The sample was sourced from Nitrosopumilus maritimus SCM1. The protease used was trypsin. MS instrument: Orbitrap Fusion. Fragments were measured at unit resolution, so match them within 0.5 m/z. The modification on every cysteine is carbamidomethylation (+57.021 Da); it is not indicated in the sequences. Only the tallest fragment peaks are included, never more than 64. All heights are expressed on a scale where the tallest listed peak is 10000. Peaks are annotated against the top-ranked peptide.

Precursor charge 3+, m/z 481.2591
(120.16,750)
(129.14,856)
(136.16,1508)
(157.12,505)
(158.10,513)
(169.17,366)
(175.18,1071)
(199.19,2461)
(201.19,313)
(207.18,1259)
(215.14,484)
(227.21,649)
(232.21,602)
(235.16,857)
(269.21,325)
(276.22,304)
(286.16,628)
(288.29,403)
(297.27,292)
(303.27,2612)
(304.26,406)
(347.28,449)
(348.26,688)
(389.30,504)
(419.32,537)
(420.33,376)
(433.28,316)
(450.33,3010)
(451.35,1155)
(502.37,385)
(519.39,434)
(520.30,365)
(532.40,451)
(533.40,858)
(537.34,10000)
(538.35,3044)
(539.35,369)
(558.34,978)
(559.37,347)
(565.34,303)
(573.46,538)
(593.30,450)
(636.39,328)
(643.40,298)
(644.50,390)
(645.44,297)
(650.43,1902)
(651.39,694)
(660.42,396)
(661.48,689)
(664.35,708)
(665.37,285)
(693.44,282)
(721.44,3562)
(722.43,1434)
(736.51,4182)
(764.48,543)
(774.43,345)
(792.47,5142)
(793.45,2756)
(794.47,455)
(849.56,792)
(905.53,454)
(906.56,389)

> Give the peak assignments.
175.18 [y1 +R] | 232.21 [y2 +G] | 303.27 [y3 +A] | 450.33 [y4 +F] | 537.34 [y5 +S] | 650.43 [y6 +I] | 573.46 [y11^2+] | 297.27 [b3 +KPA] | 558.34 [b6 +FGG] | 792.47 [b8 +YA] | 905.53 [b9 +I] | 157.12 [y1-H2O] | 215.14 [y2-NH3] | 286.16 [y3-NH3] | 433.28 [y4-NH3] | 774.43 [b8-H2O] | 721.44 [y7 or b7] | 120.16 [imm. F] | 136.16 [imm. Y] | 451.35 [y4 isotope] | 538.35 [y5 isotope] | 559.37 [b6 isotope] | 651.39 [y6 isotope] | 793.45 [b8 isotope]

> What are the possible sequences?
KPAFGGYAISFAGR
Certainty: 0.99